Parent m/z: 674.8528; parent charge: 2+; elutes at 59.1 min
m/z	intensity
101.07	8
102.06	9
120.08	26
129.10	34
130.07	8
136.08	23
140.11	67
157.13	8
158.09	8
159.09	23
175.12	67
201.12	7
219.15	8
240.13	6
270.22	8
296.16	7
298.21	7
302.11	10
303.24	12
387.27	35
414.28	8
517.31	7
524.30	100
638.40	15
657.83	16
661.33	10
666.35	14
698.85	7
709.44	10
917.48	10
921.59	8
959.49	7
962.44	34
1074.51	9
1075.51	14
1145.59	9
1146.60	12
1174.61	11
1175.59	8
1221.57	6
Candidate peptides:
#1 WDLFREDLVR: 90%
Mods: none
Backbone bonds with an ion: 4 of 9
Observed mass: 1347.691 Da
Residues the ladder does not order: W1-D2, L3-D7
Annotation:
101.07	8	?
102.06	9	imm(E)
120.08	26	imm(F)
129.10	34	?
130.07	8	?
136.08	23	?
140.11	67	?
157.13	8	?
158.09	8	y1-NH3+
159.09	23	imm(W)
175.12	67	y1+
201.12	7	?
219.15	8	?
240.13	6	?
270.22	8	?
296.16	7	?
298.21	7	?
302.11	10	b2+
303.24	12	?
387.27	35	y3+
414.28	8	?
517.31	7	?
524.30	100	y8++
638.40	15	?
657.83	16	?
661.33	10	?
666.35	14	parent-NH3++
698.85	7	?
709.44	10	?
917.48	10	y7-NH3+
921.59	8	?
959.49	7	?
962.44	34	b7+
1074.51	9	?
1075.51	14	b8+
1145.59	9	y9-NH3+
1146.60	12	y9-NH3+ isotope
1174.61	11	?
1175.59	8	?
1221.57	6	?

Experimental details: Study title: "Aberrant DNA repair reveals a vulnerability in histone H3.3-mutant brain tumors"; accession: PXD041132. The sample was taken from Homo sapiens. Sample details: strain: U2OS; material: cells (histone gel bands from total extract). The proteins had been digested by trypsin. For these measurements the instrument was Q Exactive HF and fragmentation was done by HCD.